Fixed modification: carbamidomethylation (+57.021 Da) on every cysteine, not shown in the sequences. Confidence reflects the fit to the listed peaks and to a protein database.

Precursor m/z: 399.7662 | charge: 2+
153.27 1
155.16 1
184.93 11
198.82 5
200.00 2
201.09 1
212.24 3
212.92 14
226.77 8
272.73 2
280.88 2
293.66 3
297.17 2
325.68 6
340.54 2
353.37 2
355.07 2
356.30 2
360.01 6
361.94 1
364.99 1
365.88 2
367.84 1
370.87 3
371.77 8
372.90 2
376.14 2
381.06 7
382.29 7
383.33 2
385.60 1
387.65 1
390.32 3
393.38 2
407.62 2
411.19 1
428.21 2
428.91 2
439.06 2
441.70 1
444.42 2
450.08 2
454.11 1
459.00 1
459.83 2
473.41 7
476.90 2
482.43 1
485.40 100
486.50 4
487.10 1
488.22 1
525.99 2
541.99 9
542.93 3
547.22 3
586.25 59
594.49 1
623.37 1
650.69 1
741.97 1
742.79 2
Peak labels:
* 184.93 = a2+
* 212.92 = b2+
* 293.66 = y5++
* 360.01 = y3+
* 439.06 = b4+
* 586.25 = y5+
Best hit: VILLNAR
Conf.: leaning, 65%
Lower-ranked matches: none
Precursor neutral mass: 797.518 Da

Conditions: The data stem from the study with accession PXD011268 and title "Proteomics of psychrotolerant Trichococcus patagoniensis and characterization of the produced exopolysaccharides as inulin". Taxon: Trichococcus patagoniensis. The study examines cold adaptation in the psychrotolerant bacterium Trichococcus patagoniensis, which grows best at 30 °C but can grow below 0 °C and produces exopolysaccharide in the cold. Proteomes of cells grown at 0 °C and 30 °C were compared in quadruplicate cultures. Each sample was split into 4 gel slices, and the exopolysaccharide was characterised. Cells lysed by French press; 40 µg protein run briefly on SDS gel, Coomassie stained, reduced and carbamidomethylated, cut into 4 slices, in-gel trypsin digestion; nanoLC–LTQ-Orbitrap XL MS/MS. Recorded for this sample: strain: DSM 18806T; material: cells; treatment: growth at 0 °C; extract: French press lysate, in-gel tryptic digest; fraction: gel slice d. Digestion enzyme: trypsin. Fragmentation type: CID. The fragment scans are low resolution (about ±0.5 m/z).